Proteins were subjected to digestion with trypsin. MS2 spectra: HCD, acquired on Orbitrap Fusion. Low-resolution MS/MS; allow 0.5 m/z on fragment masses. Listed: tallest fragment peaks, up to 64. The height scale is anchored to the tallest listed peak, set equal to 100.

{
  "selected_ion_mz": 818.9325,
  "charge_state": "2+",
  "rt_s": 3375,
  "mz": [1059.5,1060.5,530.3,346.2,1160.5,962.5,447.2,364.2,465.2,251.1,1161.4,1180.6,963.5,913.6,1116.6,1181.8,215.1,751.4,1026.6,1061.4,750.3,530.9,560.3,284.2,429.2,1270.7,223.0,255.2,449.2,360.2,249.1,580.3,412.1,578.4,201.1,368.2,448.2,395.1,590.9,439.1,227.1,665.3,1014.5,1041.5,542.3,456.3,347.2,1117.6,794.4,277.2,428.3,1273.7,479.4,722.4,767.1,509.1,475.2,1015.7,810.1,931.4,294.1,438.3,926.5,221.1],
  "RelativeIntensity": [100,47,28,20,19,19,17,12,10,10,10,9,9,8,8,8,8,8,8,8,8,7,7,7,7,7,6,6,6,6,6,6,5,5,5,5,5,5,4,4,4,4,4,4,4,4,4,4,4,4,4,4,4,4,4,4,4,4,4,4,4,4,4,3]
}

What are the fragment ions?
201.1 -> b2, 346.2 -> b3-H2O, 364.2 -> b3, 449.2 -> a4, 530.3 -> y10++, 560.3 -> b5-H2O, 578.4 -> b5, 665.3 -> y6, 794.4 -> y7, 962.5 -> y9, 963.5 -> y9 M+1, 1041.5 -> y10-H2O, 1059.5 -> y10, 1060.5 -> y10 M+1, 1160.5 -> y11, 1161.4 -> y11 M+1, 1273.7 -> y12

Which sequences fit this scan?
ISYLTPPAENAGLYK [almost certain]

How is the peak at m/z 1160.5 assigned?
Peak at m/z 1160.5, assigned y11: the last 11 residues (TPPAENAGLYK), charge 1+.

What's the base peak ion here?
The identity of the m/z 1059.5 peak is y10: the last 10 residues (PPAENAGLYK), charge 1+.

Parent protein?
Magnesium-chelatase subunit ChlH, chloroplastic (CHLH, Q9FNB0), residues 720 to 734; it is shared, with other genes numbering 1.

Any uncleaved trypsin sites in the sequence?
It has none.